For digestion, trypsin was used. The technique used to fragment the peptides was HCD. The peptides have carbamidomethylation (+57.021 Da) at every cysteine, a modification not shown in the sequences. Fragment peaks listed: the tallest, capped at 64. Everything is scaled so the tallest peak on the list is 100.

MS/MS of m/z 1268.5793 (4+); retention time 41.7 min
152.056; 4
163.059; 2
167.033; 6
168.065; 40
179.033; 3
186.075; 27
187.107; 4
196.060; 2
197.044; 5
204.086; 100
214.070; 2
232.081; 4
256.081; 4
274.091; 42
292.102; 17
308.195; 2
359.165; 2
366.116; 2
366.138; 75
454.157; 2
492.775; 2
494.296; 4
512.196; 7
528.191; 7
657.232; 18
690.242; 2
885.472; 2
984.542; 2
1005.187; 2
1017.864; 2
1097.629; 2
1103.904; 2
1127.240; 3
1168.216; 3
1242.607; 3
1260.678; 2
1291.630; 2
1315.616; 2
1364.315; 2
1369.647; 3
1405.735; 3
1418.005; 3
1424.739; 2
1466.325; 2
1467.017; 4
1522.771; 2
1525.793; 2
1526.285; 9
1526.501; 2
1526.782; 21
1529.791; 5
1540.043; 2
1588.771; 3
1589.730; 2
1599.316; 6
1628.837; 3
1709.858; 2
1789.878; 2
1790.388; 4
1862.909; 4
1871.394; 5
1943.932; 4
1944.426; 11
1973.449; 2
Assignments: 168.065 oxonium HexNAc-2H2O; 186.075 oxonium HexNAc-H2O; 187.107 internal-SV; 204.086 oxonium HexNAc; 274.091 oxonium NeuAc-H2O; 292.102 oxonium NeuAc; 359.165 b3; 366.138 oxonium HexHexNAc; 492.775 b9^2+; 512.196 oxonium HexHexNAcFuc; 528.191 oxonium Hex2HexNAc; 657.232 oxonium HexHexNAcNeuAc; 885.472 b8; 984.542 b9; 1017.864 Y1^3+; 1097.629 b10; 1260.678 b11; 1424.739 Y0^2+; 1526.285 Y1^2+; 1526.782 Y1^2+ isotope; 1529.791 b14; 1588.771 y15; 1599.316 Y1+Fuc^2+; 1789.878 Y4^2+; 1790.388 Y4^2+ isotope
Interpretation: RSDSVILNVLYGPDAPTISPLN(HexNAc4Hex6Fuc1NeuAc1)TSYR with an M+1 precursor
Conf.: 90%
PTMs: an N-glycan of composition HexNAc4Hex6Fuc1NeuAc1 on N22
Elemental formula: C211H341N39O103
Calculated monoisotopic mass: 5069.2644 Da
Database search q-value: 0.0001